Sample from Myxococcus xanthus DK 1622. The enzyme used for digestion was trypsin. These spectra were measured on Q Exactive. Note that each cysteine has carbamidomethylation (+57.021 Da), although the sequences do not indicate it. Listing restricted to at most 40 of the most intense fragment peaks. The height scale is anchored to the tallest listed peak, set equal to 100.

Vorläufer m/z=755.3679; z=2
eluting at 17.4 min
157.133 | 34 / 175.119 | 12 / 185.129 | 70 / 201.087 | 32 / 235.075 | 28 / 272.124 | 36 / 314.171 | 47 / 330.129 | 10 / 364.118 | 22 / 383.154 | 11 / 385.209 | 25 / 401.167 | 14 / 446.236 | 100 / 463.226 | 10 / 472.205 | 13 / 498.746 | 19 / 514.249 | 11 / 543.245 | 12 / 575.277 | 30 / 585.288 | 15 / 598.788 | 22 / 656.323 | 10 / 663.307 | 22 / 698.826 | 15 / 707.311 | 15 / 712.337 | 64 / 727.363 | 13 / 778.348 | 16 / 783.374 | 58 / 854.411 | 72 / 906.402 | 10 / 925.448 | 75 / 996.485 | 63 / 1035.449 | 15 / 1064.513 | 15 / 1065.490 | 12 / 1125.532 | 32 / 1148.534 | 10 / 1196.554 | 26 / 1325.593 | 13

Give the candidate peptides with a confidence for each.
LAEAEAAAAHEPSSR (very strong, 99%)

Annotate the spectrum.
157.133: a2
175.119: y1
185.129: b2
201.087: internal AE
272.124: internal AEA
314.171: b3
330.129: internal EAE
385.209: b4
401.167: internal AEAE
446.236: y4
463.226: y9++
498.746: y10++
514.249: b5
575.277: y5
585.288: b6
598.788: y12++
656.323: b7
663.307: y13++
698.826: y14++
712.337: y6
727.363: b8
783.374: y7
854.411: y8
925.448: y9
996.485: y10
1125.532: y11
1196.554: y12
Likely interfering peptide: M[+15.9949]SELEQACSAGNAK, 2+, precursor 756.33. Ions: b2 235.075, b3 364.118, y7 707.311, y8 778.348, y10 1035.449, y11 1148.534